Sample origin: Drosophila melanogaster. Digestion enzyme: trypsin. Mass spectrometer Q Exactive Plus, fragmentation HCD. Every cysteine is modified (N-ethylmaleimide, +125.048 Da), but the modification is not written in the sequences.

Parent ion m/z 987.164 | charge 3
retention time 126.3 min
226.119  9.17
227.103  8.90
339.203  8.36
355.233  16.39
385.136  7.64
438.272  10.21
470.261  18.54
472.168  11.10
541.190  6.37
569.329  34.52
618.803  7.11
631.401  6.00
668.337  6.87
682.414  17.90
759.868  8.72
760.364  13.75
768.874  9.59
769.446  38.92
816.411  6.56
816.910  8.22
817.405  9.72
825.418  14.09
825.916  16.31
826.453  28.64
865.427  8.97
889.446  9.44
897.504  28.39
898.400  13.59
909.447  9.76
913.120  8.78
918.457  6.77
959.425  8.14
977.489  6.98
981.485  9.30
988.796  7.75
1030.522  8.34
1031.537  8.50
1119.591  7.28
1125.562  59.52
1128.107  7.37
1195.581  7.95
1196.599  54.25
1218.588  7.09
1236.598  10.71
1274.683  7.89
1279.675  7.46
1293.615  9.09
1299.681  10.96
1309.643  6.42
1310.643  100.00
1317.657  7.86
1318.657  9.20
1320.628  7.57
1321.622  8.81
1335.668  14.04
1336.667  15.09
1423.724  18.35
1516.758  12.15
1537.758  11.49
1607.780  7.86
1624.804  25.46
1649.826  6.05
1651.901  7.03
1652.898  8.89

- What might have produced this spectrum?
  EGTDSSQGK(+8.01)PQLVSNINACQSIVDAVR(+10.01) (0.99)

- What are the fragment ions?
  y3 355.23, y4 470.26, y5 569.33, y6 682.41, y7 769.45, y8 897.50, y9 1125.56, y10 1196.60, y11 1310.64, y12 1423.72, y13 1537.76, y14 1624.80, y18 2+ 1031.54, y20 2+ 1128.11, y24 2+ 1336.67, b9 898.40, b12 1236.60, b12 2+ 618.80, b13 1335.67, b13 2+ 668.34, b15 2+ 768.87, b16 1649.83, b16 2+ 825.42, y11-NH3 1293.62, y14-NH3 1607.78, y20-NH3 2+ 1119.59, b4-H2O 385.14, b5-H2O 472.17, b12-H2O 1218.59, b13-H2O 1317.66, b15-H2O 2+ 759.87, b15-NH3 2+ 760.36, b16-H2O 2+ 816.41, b16-NH3 2+ 816.91, b18-NH3 2+ 909.45, p-NH3 3+ 981.49, internal PQ 226.12, internal PQL 339.20, internal PQLV 438.27, b16-NH3 2+ isotope 817.41, b16 2+ isotope 825.92, b13-H2O isotope 1318.66

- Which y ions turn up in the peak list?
  y3, y4, y5, y6, y7, y8, y9, y10, y11, y12, y13, y14, y18, y20 and y24.

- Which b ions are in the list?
  b9, b12, b13, b15 and b16.